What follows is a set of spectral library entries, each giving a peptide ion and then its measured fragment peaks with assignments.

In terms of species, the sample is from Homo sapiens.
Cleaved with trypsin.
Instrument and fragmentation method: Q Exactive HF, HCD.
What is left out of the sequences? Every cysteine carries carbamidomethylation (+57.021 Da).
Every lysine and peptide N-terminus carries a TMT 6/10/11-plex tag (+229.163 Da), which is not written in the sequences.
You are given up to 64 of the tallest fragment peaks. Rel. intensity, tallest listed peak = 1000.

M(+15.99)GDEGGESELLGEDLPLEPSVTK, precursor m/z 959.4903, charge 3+
136.076 | 29; 167.082 | 46 int. PS-H2O; 171.113 | 35 int. LG; 183.149 | 311 int. LP-CO; 185.092 | 37 int. PS; 187.071 | 122 int. EG
199.071 | 139 int. ES-H2O; 199.180 | 47; 201.123 | 31 int. VT; 211.144 | 298 int. LP; 217.082 | 87 int. ES; 230.170 | 271 intact tag
243.134 | 49 int. EL; 245.077 | 32 int. DE; 256.092 | 35; 302.098 | 97 int. GDE; 340.187 | 185 int. PLE; 376.276 | 262 y(1)
380.742 | 34 y(5)^2; 396.674 | 47; 415.182 | 73 int. LGED; 461.195 | 52; 477.323 | 377 y(2); 485.256 | 117 b(3)-CH4SO
495.705 | 64; 504.710 | 54; 531.313 | 38; 549.254 | 78 b(3); 560.227 | 67; 576.392 | 117 y(3)
586.413 | 41; 614.298 | 52 b(4)-CH4SO; 663.423 | 133 y(4); 671.319 | 33 b(5)-CH4SO; 678.296 | 116 b(4); 728.341 | 34 b(6)-CH4SO
735.318 | 109 b(5); 742.466 | 55 y(5)-H2O; 759.426 | 59; 760.476 | 1000 y(5); 792.339 | 126 b(6); 829.388 | 29
830.461 | 61; 857.384 | 108 b(7)-CH4SO; 871.509 | 48 y(6)-H2O; 889.519 | 83 y(6); 921.382 | 203 b(7); 926.404 | 36
931.510 | 34; 944.414 | 60 b(8)-CH4SO; 990.403 | 80 b(8)-H2O; 1002.603 | 45 y(7); 1008.414 | 63 b(8); 1045.464 | 51
1055.446 | 36; 1073.458 | 193 b(9)-CH4SO; 1081.645 | 30 y(8)-H2O; 1099.656 | 280 y(8); 1119.447 | 54 b(9)-H2O; 1137.456 | 317 b(9)
1186.542 | 82 b(10)-CH4SO; 1250.540 | 123 b(10); 1299.627 | 33 b(11)-CH4SO; 1600.717 | 63 b(14)-CH4SO
ID confidence: 0.99

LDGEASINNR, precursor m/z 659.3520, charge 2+
110.072 | 186; 112.087 | 161 imm. R-NH3; 115.087 | 59; 116.071 | 98; 158.092 | 270 y(1)-NH3; 173.150 | 73
175.119 | 724 y(1); 185.127 | 124; 186.153 | 107; 195.076 | 75; 208.854 | 190; 212.103 | 135
213.087 | 71; 228.134 | 83 int. IN; 230.113 | 135; 230.170 | 1000 intact tag; 230.176 | 137; 238.082 | 92
240.098 | 186 int. GEA-H2O; 248.180 | 121; 248.187 | 301; 254.124 | 67; 255.109 | 151; 258.108 | 229 int. GEA
272.135 | 339 y(2)-NH3; 289.161 | 121 y(2); 309.119 | 59; 315.259 | 201 a(1); 327.129 | 69; 343.254 | 154 b(1)
369.152 | 101; 376.276 | 126; 385.220 | 75; 386.178 | 150 y(3)-NH3; 402.245 | 155; 403.204 | 64 y(3)
458.281 | 487 b(2); 473.328 | 69; 515.302 | 101 b(3); 516.289 | 70 y(4); 616.350 | 209 a(4); 641.336 | 215
642.320 | 149; 644.345 | 477 b(4); 650.840 | 72 parent-NH3^2; 674.358 | 329 y(6); 715.382 | 327 b(5); 774.420 | 165 a(6)
784.404 | 323 b(6)-H2O; 802.414 | 497 b(6); 831.494 | 96; 842.411 | 68 y(8)-H2O; 843.396 | 91 y(8)-NH3; 860.421 | 870 y(8)
887.503 | 66 a(7); 915.499 | 80 b(7); 975.448 | 205 y(9); 1029.540 | 71 b(8); 1088.532 | 74; 1145.556 | 94
1159.569 | 138; 1160.568 | 160; 1162.577 | 116; 1163.577 | 441
ID confidence: 0.99

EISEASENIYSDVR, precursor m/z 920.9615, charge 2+
112.087 | 39 imm. R-NH3; 115.087 | 42; 116.071 | 33; 136.076 | 167 imm. Y; 142.098 | 61; 158.092 | 90 y(1)-NH3
173.149 | 69; 175.119 | 401 y(1); 176.159 | 38; 185.127 | 37; 186.153 | 50; 188.159 | 50
215.139 | 30; 217.082 | 45 int. SE; 230.170 | 636 intact tag; 230.176 | 98; 245.095 | 31; 257.161 | 96 y(2)-NH3
273.212 | 61; 274.187 | 1000 y(2); 301.207 | 90; 331.124 | 31 int. SEN; 331.217 | 212 a(1); 359.212 | 442 b(1)
366.129 | 36 int. YSD; 374.137 | 40; 376.275 | 83; 384.295 | 31; 414.291 | 33; 433.297 | 75
444.301 | 74 a(2); 472.296 | 150 b(2); 531.263 | 66; 543.334 | 60; 559.329 | 80 b(3); 562.339 | 33
639.308 | 37 y(5); 644.380 | 30; 660.375 | 65 a(4); 670.360 | 37 b(4)-H2O; 672.375 | 33; 688.371 | 226 b(4)
759.407 | 163 b(5); 784.369 | 42; 802.383 | 34; 828.431 | 52 b(6)-H2O; 846.440 | 106 b(6); 866.436 | 55 y(7)
873.449 | 32; 947.488 | 32 a(7); 957.470 | 46 b(7)-H2O; 975.481 | 119 b(7); 1082.510 | 44 y(9); 1089.525 | 194 b(8)
1153.549 | 58 y(10); 1166.559 | 37; 1202.607 | 44 b(9); 1369.624 | 83 y(12); 1482.704 | 56 y(13); 1567.729 | 33 b(12)
1668.770 | 36; 1682.778 | 40; 1683.784 | 47; 1686.794 | 113
ID confidence: 0.99

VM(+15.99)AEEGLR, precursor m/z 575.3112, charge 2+
110.072 | 420; 112.087 | 71 imm. R-NH3; 116.071 | 92; 136.076 | 86; 143.118 | 80; 156.077 | 521
158.092 | 241 y(1)-NH3; 167.093 | 55; 171.113 | 52; 173.150 | 81; 175.119 | 498 y(1); 176.160 | 51
185.127 | 62; 186.153 | 70; 188.160 | 101; 195.088 | 50; 213.098 | 182; 230.170 | 1000 intact tag
230.176 | 136; 271.176 | 62 y(2)-NH3; 301.243 | 929 a(1); 314.169 | 62; 317.201 | 51; 317.209 | 64
328.197 | 64 y(3)-NH3; 329.238 | 171 b(1); 345.224 | 355 y(3); 376.275 | 143; 412.275 | 99 b(2)-CH4SO; 452.274 | 57
463.307 | 61; 474.267 | 224 y(4); 476.273 | 53 b(2); 480.270 | 228; 483.313 | 149 b(3)-CH4SO; 528.277 | 47
543.311 | 843 parent-CH4SO^2; 546.381 | 59; 567.798 | 62; 584.360 | 76; 599.314 | 81; 603.282 | 91
612.355 | 273 b(4)-CH4SO; 650.377 | 66; 656.336 | 118 y(6)-H2O; 660.357 | 62; 672.331 | 109; 674.346 | 106 y(6)
676.353 | 49 b(4); 678.369 | 152; 700.325 | 80; 713.402 | 64; 741.398 | 135 b(5)-CH4SO; 757.382 | 269 y(7)-CH4SO
798.419 | 281 b(6)-CH4SO; 856.452 | 102; 862.417 | 48 b(6); 883.507 | 48; 910.463 | 56; 927.489 | 258
928.489 | 319; 930.498 | 230; 931.497 | 255; 993.547 | 50
ID confidence: 0.99

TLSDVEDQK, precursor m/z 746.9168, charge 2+
110.072 | 62; 115.087 | 32; 173.150 | 126; 175.119 | 25; 175.156 | 38; 176.160 | 70
186.153 | 74; 188.160 | 68; 226.118 | 50; 229.167 | 33; 230.170 | 1000 intact tag; 230.176 | 75
235.119 | 22; 248.181 | 23; 287.191 | 78; 303.223 | 131 a(1); 313.207 | 37; 313.243 | 34
331.217 | 299 b(1); 333.189 | 26; 345.167 | 45; 376.275 | 459 y(1); 400.275 | 29; 416.307 | 58 a(2)
426.291 | 30 b(2)-H2O; 444.302 | 145 b(2); 447.313 | 24; 486.323 | 61 y(2)-H2O; 487.308 | 125 y(2)-NH3; 491.302 | 56
503.337 | 26 a(3); 504.334 | 510 y(2); 515.303 | 23; 518.350 | 28; 531.334 | 85 b(3); 574.376 | 33
602.334 | 30 y(3)-NH3; 604.387 | 68; 619.361 | 124 y(3); 628.350 | 43 b(4)-H2O; 645.357 | 22; 646.361 | 598 b(4)
703.455 | 183; 717.434 | 33; 729.434 | 147; 846.477 | 25 a(6); 847.472 | 157 y(5); 874.471 | 101 b(6)
945.471 | 24 y(6)-NH3; 962.499 | 47 y(6); 971.489 | 28 b(7)-H2O; 989.499 | 298 b(7); 1049.531 | 106 y(7); 1086.663 | 25
1117.556 | 45 b(8); 1135.567 | 38; 1162.615 | 63 y(8); 1263.663 | 36; 1317.683 | 28; 1320.692 | 35
1334.702 | 71; 1335.701 | 90; 1337.709 | 69; 1338.708 | 140
ID confidence: 0.99

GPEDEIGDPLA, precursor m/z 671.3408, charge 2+
110.072 | 136; 115.087 | 46; 116.071 | 168; 120.081 | 143; 136.076 | 316; 144.102 | 166
167.081 | 45; 169.133 | 46; 170.081 | 45; 172.097 | 52; 173.056 | 95; 175.119 | 110
183.149 | 909; 185.092 | 89; 185.127 | 58 y(2)-H2O; 186.112 | 48; 186.153 | 47; 189.123 | 50
196.060 | 152; 197.128 | 85; 198.076 | 192; 199.071 | 45; 201.087 | 47; 201.123 | 63
203.139 | 181 y(2); 211.144 | 428; 213.087 | 71; 217.082 | 46; 227.102 | 48; 230.170 | 523 intact tag
230.176 | 272; 231.061 | 52; 241.081 | 50; 245.077 | 79; 269.113 | 59; 270.108 | 79 int. GDP
286.140 | 70 int. IGD; 287.190 | 84 b(1); 300.155 | 201 int. EIG; 300.192 | 304 y(3); 345.197 | 44; 371.192 | 65
376.275 | 227; 384.297 | 160; 441.317 | 57; 473.327 | 47; 485.294 | 66 a(3); 485.343 | 49
513.288 | 235 b(3); 539.339 | 42; 610.305 | 55 b(4)-H2O; 628.315 | 992 b(4); 718.349 | 96; 729.363 | 253 a(5)
757.358 | 1000 b(5); 759.388 | 89; 817.414 | 51; 842.447 | 136 a(6); 870.443 | 133 b(6); 927.463 | 133 b(7)
944.491 | 52; 970.503 | 76; 1024.479 | 54 b(8)-H2O; 1042.491 | 719 b(8)
ID confidence: 0.99